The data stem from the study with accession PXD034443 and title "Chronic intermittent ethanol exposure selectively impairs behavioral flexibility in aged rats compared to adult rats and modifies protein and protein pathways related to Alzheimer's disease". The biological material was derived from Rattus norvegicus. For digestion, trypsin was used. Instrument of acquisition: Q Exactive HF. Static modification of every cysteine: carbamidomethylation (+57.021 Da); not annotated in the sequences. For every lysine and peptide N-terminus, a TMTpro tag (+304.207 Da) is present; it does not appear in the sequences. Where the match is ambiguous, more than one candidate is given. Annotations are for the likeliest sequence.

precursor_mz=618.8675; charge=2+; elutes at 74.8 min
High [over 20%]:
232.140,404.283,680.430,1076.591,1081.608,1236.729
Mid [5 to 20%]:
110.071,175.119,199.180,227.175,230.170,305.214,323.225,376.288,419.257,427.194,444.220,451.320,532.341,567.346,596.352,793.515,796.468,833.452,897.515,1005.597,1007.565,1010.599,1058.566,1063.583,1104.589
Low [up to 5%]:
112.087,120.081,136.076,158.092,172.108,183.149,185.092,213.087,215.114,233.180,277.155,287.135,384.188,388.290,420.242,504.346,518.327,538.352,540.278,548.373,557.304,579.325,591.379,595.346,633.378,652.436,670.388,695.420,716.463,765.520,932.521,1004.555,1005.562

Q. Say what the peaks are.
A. {"y2": 232.140, "precursor": 1236.729, "b3": 680.430, "b1": 404.283, "b2": 567.346, "b4": 793.515, "y7": 833.452, "y4-NH3": 427.194, "tag ion": 305.214, "y1": 175.119, "y4": 444.220, "b6": 1005.597, "a1": 376.288, "y1-NH3": 158.092, "y2-NH3": 215.114, "y6": 670.388, "y5": 557.304, "imm Y": 136.076, "a3": 652.436, "imm R-NH3": 112.087, "a4": 765.520, "y5-NH3": 540.278}

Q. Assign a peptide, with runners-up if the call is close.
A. VYLLPDGR, probability 0.99

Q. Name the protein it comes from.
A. SET binding factor 1 (Sbf1, M0RAP5), residues 902 to 909 (not unique: other genes encoding it, 1).

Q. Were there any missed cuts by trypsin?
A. It has none.

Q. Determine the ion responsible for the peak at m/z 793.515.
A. Ion: b4. m/z: 793.515. Corresponds to the first 4 residues (VYLL), charge 1+.